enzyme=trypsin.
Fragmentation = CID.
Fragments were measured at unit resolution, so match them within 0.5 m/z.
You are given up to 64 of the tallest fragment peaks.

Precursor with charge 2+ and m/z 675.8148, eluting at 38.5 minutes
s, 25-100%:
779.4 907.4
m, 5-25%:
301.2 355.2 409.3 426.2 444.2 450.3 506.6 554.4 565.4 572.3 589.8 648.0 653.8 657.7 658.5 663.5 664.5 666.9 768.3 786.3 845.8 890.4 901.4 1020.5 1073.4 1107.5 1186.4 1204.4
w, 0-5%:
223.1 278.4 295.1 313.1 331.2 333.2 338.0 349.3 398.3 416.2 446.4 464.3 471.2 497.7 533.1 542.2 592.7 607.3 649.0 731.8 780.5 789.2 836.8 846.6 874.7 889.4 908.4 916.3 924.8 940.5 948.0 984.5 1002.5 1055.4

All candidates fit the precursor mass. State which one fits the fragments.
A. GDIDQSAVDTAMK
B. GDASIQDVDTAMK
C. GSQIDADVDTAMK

Result: B, GDASIQDVDTAMK.

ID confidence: confident, 99%
Annotation:
313.1 → b4-H2O
349.3 → y3
416.2 → a5
426.2 → b5-H2O
444.2 → b5
450.3 → y4
565.4 → y5
572.3 → b6
589.8 → y11²⁺
666.9 → parent-H2O²⁺
768.3 → b8-H2O
779.4 → y7
780.5 → y7 isotope
786.3 → b8
889.4 → y8-H2O
890.4 → y8-NH3
901.4 → b9
907.4 → y8
908.4 → y8 isotope
984.5 → b10-H2O
1020.5 → y9
1055.4 → b11-H2O
1073.4 → b11
1107.5 → y10
1186.4 → b12-H2O
1204.4 → b12